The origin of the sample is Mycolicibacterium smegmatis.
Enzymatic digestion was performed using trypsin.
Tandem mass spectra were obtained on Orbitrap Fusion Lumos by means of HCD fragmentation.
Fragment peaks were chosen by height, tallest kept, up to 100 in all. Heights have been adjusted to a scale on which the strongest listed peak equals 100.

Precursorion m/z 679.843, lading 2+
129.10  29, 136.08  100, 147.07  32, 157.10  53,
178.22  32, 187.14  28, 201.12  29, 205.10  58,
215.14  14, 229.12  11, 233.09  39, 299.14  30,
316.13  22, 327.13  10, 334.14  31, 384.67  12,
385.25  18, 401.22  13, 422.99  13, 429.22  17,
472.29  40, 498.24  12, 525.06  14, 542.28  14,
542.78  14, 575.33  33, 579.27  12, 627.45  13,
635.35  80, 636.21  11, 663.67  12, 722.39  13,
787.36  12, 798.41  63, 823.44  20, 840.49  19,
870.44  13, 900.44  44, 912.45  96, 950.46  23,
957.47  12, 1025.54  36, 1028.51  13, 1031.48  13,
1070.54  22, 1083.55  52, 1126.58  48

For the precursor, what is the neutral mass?
Neutral mass = 2 × (m/z − 1.00728) = 1357.671 Da.

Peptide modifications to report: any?
No, nothing to report.

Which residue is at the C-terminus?
It is arginine (R).

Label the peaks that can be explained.
385.25 y3 +PLR, 472.29 y4 +S, 635.35 y5 +Y, 798.41 y6 +Y, 912.45 y7 +N, 1025.54 y8 +L, 1126.58 y9 +T, 233.09 b2 +TM, 334.14 b3 +T, 316.13 b3-H2O, 429.22 b4-H2O, 205.10 a2, 187.14 int. TL-CO, 215.14 int. TL, 299.14 int. YY-CO, 327.13 int. YY, 136.08 Y immonium

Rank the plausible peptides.
TMTLNYYSPLR (confidence 99%)

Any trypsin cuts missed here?
The peptide contains none.